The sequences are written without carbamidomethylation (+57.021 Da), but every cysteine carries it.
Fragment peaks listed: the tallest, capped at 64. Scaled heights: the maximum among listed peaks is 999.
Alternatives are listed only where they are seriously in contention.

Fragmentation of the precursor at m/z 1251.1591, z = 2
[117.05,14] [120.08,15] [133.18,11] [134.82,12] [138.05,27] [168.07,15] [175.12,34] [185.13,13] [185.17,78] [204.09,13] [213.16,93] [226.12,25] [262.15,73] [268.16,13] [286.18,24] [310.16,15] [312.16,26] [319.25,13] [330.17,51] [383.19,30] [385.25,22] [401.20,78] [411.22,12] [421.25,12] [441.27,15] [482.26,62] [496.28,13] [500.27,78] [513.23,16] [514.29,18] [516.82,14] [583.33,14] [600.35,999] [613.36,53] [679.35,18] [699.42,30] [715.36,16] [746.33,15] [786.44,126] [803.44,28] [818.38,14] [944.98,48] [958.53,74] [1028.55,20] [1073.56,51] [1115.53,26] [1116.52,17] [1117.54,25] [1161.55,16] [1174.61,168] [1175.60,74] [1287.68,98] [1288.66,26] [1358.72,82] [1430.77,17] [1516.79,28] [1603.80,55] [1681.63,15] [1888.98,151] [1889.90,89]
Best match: LVLDTAPTSSSAALTDTASVPQISR (prob. 0.99)
Modifications: none | Elemental formula: C106H181N29O40 | Calculated monoisotopic mass: 2500.3021 Da | Explained intensity: 75% | Backbone bonds with an ion: 15 of 24 | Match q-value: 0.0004 | From protein: Uncharacterized protein (Tb05.1P6.640, Q57ZQ5)
Explained peaks:
m/z 600.35: y5
m/z 1174.61: y11
m/z 1888.98: y19
m/z 786.44: y7
m/z 1287.68: y12
m/z 213.16: b2
m/z 1358.72: y13
m/z 185.17: a2
m/z 401.20: internal LDTA
m/z 958.53: y9
m/z 262.15: y2
m/z 1603.80: y16
m/z 613.36: b6
m/z 330.17: internal LDT
m/z 1073.56: y10
m/z 944.98: y19++
m/z 175.12: y1
m/z 699.42: y6
m/z 1516.79: y15
m/z 312.16: internal LDT-H2O
m/z 226.12: internal PQ
m/z 286.18: internal ALT
m/z 441.27: b4
m/z 583.33: y5-NH3
m/z 185.13: internal AL
m/z 268.16: internal ALT-H2O

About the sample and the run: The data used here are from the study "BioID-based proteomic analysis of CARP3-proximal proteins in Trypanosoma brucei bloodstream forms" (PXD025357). The sample was taken from Trypanosoma brucei. Sample details: material: cells; time: bloodstream form. Peptides were generated by digestion with trypsin. Recorded on Q Exactive. These are deconvoluted peaks, so an ion of higher charge, the precursor included, can appear at its 1+ m/z.